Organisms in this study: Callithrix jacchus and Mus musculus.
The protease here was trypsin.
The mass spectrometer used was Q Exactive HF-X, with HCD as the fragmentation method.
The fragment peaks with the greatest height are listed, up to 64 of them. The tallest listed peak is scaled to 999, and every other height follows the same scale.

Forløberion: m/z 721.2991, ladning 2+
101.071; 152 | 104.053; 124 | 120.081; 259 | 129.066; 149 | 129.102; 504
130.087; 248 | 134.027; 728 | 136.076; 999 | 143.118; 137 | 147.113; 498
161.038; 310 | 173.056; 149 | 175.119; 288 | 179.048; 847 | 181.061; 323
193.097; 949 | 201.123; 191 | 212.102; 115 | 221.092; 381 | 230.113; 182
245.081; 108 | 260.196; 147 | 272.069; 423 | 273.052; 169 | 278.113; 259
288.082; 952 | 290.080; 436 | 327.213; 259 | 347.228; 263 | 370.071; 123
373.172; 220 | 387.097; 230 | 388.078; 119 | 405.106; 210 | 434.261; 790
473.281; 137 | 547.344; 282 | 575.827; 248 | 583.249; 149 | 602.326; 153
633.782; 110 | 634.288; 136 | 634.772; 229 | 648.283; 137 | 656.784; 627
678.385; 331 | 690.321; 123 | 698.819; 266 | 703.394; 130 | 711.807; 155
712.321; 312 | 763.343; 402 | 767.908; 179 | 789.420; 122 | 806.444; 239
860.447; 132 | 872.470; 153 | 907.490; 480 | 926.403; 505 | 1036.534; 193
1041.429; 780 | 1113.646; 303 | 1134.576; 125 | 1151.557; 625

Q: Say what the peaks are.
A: imm. Y at 136.076 | b2 at 173.056 | y1 at 175.119 | b3 at 288.082 | y6-H2O++ at 373.172 | y4 at 473.281 | y5 at 602.326 | y6 at 763.343 | y7 at 926.403 | y8 at 1041.429

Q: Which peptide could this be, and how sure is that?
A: N(deam)GDIDYC(cm)ELNAR
Conf.: 0.98

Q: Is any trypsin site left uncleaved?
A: Zero missed sites.